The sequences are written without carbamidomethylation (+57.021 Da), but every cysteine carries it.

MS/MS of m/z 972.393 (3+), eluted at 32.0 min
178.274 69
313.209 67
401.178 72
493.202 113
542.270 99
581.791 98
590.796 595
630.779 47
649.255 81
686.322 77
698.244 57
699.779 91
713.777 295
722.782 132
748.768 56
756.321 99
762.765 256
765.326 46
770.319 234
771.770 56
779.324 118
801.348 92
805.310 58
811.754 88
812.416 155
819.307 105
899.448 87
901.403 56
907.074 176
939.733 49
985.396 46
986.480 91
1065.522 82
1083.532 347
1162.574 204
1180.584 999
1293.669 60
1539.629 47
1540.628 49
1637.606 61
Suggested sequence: RREEDDS(ph)DS(ph)ENELPPSSPQQHFR
Confidence: very high, 99%
PTMs: phosphorylation on S7 and phosphorylation on S9
Theoretical neutral mass: 2914.1556 Da
Backbone bonds with an ion: 9 of 22
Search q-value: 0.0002
Source protein: DNA replication licensing factor MCM2 (MCM2, P29469)
Species: Saccharomyces cerevisiae
Precursor neutral mass: 2914.157 Da
Order not fixed by the main ion series: E3-D5, S7-E12, P18-R23
Ion assignments: y6 at 812.416, y7 at 899.448, y8 at 986.480, y9 at 1083.532, y9^2 at 542.270, y10 at 1180.584, y10^2 at 590.796, y11 at 1293.669, b2 at 313.209, b5 at 686.322, b6 at 801.348, b6^2 at 401.178, b12^2 at 811.754, y9-H2O at 1065.522, y10-H2O at 1162.574, y10-H2O^2 at 581.791, b8-H3PO4 at 985.396, b8-H3PO4^2 at 493.202, b11-H3PO4^2 at 698.244, b12-H3PO4^2 at 762.765, b13-H3PO4 at 1637.606, b13-H3PO4^2 at 819.307, p-H3PO4^3 at 939.733

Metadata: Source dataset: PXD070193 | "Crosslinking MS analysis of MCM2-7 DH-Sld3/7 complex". The sample material stems from Saccharomyces cerevisiae. The sample: run type: fraction series; material: purified MCM2-7 double hexamer-Sld3/Sld7 protein complex; treatment: BS3 crosslinking; dose: 5 mM BS3; extract: tryptic peptides, size exclusion enriched crosslinked peptides; fraction: SEC fraction 10. Protease used: trypsin. Run on Orbitrap Fusion Lumos.